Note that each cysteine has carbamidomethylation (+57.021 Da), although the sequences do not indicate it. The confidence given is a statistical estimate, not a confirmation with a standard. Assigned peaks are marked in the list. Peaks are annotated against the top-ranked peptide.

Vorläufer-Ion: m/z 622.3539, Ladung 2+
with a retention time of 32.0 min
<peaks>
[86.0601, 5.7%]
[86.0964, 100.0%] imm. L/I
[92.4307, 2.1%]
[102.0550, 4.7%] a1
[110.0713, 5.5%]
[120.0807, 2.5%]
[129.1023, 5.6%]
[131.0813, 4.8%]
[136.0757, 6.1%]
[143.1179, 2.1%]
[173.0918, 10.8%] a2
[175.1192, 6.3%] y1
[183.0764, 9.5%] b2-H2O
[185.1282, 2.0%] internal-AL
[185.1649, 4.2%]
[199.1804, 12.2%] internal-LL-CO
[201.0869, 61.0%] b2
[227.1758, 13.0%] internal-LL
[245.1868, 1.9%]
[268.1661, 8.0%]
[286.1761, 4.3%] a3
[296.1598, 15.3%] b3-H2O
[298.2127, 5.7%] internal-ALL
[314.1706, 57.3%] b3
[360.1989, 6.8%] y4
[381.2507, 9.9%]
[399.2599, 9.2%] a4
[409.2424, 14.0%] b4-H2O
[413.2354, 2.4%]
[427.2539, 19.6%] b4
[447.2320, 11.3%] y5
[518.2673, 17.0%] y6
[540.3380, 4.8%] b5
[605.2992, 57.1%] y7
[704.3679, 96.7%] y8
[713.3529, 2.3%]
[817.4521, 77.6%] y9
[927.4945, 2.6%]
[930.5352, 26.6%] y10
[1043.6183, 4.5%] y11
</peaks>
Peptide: EALLIVSASGGAR
How sure: firm, 99%
PTMs: none | Calculated monoisotopic mass: 1242.6932 Da | Error: +0.0 ppm | Matched intensity: 91% | Cleavages seen: 9 of 12 | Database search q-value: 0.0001 | Protein match: Acetyl-coenzyme A carboxylase carboxyl transferase subunit beta (accD, A0ABD6QZ37) | Position in protein: 158-170 | Residues whose order the peaks leave open: E1-A2, G10-A12

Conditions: Conditions of this sample: organism: Helicobacter pylori. enzyme=trypsin.